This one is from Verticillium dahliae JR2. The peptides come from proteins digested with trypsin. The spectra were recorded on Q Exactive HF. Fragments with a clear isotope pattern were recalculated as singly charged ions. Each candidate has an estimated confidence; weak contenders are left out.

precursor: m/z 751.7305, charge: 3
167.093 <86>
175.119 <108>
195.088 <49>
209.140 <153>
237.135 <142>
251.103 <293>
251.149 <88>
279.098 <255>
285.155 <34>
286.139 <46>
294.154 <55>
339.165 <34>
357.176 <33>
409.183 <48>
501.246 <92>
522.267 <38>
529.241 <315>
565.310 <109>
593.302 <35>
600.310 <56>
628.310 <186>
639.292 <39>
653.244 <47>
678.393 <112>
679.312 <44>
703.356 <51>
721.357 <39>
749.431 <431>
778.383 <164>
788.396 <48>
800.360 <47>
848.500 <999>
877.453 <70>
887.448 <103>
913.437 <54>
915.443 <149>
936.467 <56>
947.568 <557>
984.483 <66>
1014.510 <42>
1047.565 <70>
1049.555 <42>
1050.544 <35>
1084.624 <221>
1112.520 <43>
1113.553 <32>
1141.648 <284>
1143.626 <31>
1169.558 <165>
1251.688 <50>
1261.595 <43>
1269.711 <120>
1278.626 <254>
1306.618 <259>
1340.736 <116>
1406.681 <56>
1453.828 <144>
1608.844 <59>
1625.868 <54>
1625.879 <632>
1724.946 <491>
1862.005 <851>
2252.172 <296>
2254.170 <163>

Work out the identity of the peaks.
- 175.119: y1 +R
- 565.310: y4 +NYL
- 678.393: y5 +L
- 749.431: y6 +A
- 848.500: y7 +V
- 947.568: y8 +V
- 1084.624: y9 +H
- 1141.648: y10 +G
- 1269.711: y11 +Q
- 1340.736: y12 +A
- 1453.828: y13 +L
- 1625.879: y15 +GD
- 1724.946: y16 +V
- 1862.005: y17 +H
- 279.098: b2 +DY
- 529.241: b4 +IH
- 628.310: b5 +V
- 800.360: b7 +GD
- 913.437: b8 +L
- 984.483: b9 +A
- 1169.558: b11 +QG
- 1306.618: b12 +H
- 788.396: b15^2 +VVA
- 1608.844: y15-NH3
- 251.103: a2
- 501.246: a4
- 1278.626: a12
- 167.093: internal-GH-CO
- 195.088: internal-GH
- 209.140: internal-HV-CO
- 237.135: internal-HV
- 251.149: internal-IH
- 286.139: internal-GDL
- 294.154: internal-HVG
- 357.176: internal-GDLA
- 409.183: internal-HVGD

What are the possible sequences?
DYIHVGDLAQGHVVALNYLR, 99%